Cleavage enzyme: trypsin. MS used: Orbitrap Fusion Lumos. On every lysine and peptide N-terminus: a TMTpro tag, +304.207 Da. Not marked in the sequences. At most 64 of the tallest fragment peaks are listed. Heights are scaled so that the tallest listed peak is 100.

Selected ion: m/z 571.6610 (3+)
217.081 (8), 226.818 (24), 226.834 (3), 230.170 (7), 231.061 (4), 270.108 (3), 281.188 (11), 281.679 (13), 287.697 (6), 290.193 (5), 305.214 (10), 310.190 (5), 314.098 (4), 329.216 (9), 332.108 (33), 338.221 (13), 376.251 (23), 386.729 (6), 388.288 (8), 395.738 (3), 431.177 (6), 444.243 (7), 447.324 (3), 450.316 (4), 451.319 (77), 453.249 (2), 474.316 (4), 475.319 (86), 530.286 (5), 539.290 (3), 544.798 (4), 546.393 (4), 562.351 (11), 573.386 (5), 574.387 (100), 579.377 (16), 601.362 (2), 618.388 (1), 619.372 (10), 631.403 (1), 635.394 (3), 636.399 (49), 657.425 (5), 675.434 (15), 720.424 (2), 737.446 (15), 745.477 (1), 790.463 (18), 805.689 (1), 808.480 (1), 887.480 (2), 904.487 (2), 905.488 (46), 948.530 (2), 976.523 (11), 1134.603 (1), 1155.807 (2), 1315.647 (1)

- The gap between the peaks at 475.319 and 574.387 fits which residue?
  The residue mass of valine (V) is 99.068, which matches the gap of 99.068.

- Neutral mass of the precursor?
  By the relation M = (m/z − 1.00728) × 3, M is 1711.961 Da.

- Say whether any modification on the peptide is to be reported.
  No, there is none to report.

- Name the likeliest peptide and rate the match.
  AVVTDDATGQK, 99%

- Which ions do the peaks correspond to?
  * 574.387 = b3
* 475.319 = b2
* 451.319 = y1
* 636.399 = y3
* 905.488 = b6
* 332.108 = internal-TDD
* 376.251 = b1
* 790.463 = b5
* 579.377 = y2
* 737.446 = y4
* 675.434 = b4
* 281.679 = y2-17^2
* 976.523 = b7
* 562.351 = y2-17
* 619.372 = y3-17
* 305.214 = whole tag
* 217.081 = internal-TD
* 431.177 = internal-VTDD
* 290.193 = y2^2
* 657.425 = b4-18
* 310.190 = y3-17^2
* 546.393 = a3
* 314.098 = internal-TDD-18
* 231.061 = internal-DD
* 395.738 = y5-18^2
* 447.324 = a2
* 948.530 = a7
* 453.249 = y6-18^2
* 887.480 = b6-18
* 720.424 = y4-17
* 618.388 = y3-18
* 1134.603 = b9
* 808.480 = y5